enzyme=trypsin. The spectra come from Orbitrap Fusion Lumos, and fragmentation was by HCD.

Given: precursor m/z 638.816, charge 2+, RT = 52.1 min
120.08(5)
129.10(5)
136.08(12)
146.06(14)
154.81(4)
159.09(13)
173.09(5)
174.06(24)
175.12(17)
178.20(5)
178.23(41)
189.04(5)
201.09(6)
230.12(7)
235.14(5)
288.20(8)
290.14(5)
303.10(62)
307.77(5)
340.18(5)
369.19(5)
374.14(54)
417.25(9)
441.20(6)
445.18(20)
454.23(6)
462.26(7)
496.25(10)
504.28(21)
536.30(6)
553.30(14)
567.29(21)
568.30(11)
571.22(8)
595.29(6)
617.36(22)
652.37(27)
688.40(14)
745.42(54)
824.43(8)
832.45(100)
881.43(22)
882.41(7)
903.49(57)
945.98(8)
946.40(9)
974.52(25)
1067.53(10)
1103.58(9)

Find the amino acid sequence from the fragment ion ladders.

Precursor: m/z 638.816; charge: 2+; neutral mass: 1275.617 Da.

y ladder, read from the C-terminal end, beginning with water plus a proton (19.018):
y1 175.12: +156.10 = R
y2 288.20: +113.08 = L/I
y3 417.25: +129.05 = E
y4 504.28: +87.03 = S
y5 617.36: +113.08 = L/I
y6 688.40: +71.04 = A
y7 745.42: +57.02 = G
y8 832.45: +87.03 = S
y9 903.49: +71.04 = A
y10 974.52: +71.03 = A
y11 1103.58: +129.06 = E
Spacing between the final y ion and MH+: 173.04 = M with the terminal +42.01

b ions: N-terminus first, starting mass one proton (1.007):
b1 174.06: +173.05 = M with the terminal +42.01
b2 303.10: +129.04 = E
b3 374.14: +71.04 = A
b4 445.18: +71.04 = A

Matched peptide: [Acetyl]-MEAASGALSELR. Calculated mass: 1275.613 Da. Note that the steps do not separate L from I.

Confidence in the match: 0.99
Assigned peaks: y1 = 175.12; y2 = 288.20; y3 = 417.25; y4 = 504.28; y5 = 617.36; y6 = 688.40; y7 = 745.42; y8 = 832.45; y9 = 903.49; y10 = 974.52; y11 = 1103.58; b1 = 174.06; b2 = 303.10; b3 = 374.14; b4 = 445.18; b6-H2O = 571.22; a1 = 146.06; internal EA = 201.09